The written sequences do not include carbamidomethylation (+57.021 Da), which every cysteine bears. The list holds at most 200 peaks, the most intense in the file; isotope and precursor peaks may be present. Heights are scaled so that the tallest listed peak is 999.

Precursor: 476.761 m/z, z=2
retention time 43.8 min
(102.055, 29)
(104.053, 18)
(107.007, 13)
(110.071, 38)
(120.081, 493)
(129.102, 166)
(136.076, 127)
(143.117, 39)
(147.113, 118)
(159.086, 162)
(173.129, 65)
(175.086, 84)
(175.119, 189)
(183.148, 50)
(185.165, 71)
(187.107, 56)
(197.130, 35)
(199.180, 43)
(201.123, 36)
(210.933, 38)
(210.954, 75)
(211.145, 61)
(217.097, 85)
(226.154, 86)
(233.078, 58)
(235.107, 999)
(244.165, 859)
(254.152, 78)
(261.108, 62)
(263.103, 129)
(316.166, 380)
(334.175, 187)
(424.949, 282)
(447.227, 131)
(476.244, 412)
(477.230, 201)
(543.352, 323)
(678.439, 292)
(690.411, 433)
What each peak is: 120.081 imm. F, 129.102 y1-H2O, 147.113 y1, 183.148 int(IP-CO), 187.107 int(SV), 211.145 int(IP), 226.154 y2-H2O, 235.107 a2, 244.165 y2, 263.103 b2, 316.166 int(FSV-H2O), 334.175 int(FSV), 543.352 y5
Top candidate: DFFSVIPK, high, 95%
Modified residues: none
Theoretical neutral mass: 951.5066 Da
Matched intensity: 56%
Bond coverage: 4 of 7
Precursor neutral mass: 951.507 Da

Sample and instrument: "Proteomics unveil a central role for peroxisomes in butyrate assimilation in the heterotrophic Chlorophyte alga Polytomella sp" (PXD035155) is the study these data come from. This sample is of Polytomella sp. SAG 198.80 origin. Conditions of this sample: strain: SAG 198.80; material: cells; medium: HBP medium with butyrate (1 gC/L); time: exponential growth phase. The protein sample was treated with trypsin for digestion. The peptides were measured on Q Exactive HF.